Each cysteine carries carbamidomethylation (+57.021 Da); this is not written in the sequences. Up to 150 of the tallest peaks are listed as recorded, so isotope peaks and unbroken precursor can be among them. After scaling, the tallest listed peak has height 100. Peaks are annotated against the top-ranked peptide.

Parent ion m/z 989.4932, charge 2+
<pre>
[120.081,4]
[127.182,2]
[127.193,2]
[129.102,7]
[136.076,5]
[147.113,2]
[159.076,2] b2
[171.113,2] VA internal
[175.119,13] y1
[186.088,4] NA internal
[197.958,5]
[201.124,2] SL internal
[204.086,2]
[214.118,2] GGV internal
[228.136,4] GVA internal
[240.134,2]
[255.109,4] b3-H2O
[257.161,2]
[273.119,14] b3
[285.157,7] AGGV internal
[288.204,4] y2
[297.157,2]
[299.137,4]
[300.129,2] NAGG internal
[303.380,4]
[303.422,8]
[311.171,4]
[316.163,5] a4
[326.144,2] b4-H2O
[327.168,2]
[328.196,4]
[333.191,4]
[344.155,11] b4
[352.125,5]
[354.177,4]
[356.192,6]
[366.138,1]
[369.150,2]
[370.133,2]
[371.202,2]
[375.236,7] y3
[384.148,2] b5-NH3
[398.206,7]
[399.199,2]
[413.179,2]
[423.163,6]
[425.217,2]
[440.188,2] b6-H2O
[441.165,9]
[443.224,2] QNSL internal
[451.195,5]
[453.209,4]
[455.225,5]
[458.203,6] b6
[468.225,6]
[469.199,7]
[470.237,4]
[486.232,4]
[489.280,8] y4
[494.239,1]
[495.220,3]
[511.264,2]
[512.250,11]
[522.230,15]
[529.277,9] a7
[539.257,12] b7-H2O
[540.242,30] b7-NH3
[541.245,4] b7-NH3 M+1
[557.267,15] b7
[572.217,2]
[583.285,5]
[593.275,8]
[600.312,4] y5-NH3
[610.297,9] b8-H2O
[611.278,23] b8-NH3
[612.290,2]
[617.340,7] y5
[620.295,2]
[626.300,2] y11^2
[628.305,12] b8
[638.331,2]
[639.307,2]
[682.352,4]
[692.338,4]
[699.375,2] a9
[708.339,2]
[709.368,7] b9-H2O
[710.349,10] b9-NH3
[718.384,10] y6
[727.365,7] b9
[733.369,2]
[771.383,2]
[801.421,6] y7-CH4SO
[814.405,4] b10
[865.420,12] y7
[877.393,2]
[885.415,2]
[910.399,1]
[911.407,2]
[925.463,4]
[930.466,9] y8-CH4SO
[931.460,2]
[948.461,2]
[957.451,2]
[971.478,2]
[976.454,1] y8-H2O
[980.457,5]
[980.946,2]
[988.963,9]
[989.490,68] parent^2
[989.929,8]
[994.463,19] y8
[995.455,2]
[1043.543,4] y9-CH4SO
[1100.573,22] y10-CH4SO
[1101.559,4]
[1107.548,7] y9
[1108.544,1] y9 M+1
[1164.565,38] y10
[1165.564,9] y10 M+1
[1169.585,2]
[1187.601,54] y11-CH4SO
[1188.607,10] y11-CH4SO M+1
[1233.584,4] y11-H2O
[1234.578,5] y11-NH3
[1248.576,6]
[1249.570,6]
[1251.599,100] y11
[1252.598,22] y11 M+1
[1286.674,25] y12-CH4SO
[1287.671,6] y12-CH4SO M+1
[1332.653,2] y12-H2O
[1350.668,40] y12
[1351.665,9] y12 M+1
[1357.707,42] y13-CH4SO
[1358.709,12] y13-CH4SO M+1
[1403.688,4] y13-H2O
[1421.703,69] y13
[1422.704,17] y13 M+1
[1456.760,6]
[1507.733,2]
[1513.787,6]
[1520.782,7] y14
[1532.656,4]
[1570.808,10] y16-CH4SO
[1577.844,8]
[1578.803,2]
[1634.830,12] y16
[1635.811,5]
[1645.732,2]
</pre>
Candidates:
- ASNAGGVAVSGLEM[Oxidation]TQNSLR, probability 99%
Monoisotopic mass: 1976.9586 Da | Precursor mass error: +6.7 ppm | Intensity explained: 75% | Protein: Glutamate dehydrogenase (gdhA, A0A2B4SR64) | Location: 372-391 | Protein's organism: Stylophora pistillata | Neutral mass: 1976.972 Da

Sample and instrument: The sample originates from Stylophora pistillata. Recorded for this sample: material: whole body tissue; treatment: seawater pCO2 ~480 ppm (control); time: 62 days; medium: seawater at 28 C; method: Q Exactive HF, label-free. Cleavage enzyme: trypsin. Precursors were fragmented using HCD.